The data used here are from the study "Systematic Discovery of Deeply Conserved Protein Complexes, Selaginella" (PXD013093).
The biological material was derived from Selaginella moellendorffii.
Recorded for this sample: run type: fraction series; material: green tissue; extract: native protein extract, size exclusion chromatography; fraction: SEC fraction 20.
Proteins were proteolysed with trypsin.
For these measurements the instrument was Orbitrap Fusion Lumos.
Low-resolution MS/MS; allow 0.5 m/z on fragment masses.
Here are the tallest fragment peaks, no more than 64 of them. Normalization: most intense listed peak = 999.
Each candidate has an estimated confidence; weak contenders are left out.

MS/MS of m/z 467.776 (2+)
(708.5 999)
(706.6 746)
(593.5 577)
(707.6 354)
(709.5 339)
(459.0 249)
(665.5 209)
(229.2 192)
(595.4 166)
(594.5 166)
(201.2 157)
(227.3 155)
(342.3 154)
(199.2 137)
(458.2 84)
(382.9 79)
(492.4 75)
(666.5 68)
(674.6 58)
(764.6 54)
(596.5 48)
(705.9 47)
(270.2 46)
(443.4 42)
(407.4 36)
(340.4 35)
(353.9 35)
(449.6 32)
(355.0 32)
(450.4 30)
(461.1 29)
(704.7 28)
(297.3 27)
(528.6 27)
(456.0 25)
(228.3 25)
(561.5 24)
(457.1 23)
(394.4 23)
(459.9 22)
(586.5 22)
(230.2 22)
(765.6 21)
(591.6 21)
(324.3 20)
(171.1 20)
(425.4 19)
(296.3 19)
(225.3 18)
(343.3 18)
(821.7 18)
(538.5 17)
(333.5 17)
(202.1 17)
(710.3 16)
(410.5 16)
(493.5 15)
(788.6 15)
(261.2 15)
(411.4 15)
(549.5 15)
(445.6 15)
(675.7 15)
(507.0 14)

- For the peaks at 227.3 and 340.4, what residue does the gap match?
  The difference is 113.1, which corresponds to leucine or isoleucine (L/I), residue mass 113.1.

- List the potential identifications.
  LIIGMPYK (0.95)

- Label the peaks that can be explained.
  708.5: y6
709.5: y6+i
459.0: p-18^2
595.4: y5
227.3: b2
199.2: a2
596.5: y5+i
407.4: y3
340.4: b3
528.6: b5

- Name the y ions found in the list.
  y3, y5 and y6.

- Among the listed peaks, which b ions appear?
  b2, b3 and b5.

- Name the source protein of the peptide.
  4-hydroxy-3-methylbut-2-en-1-yl diphosphate synthase (ferredoxin), chloroplastic (SELMODRAFT_149035, D8RQF1), residues 387 to 394 (shared; other genes: 1).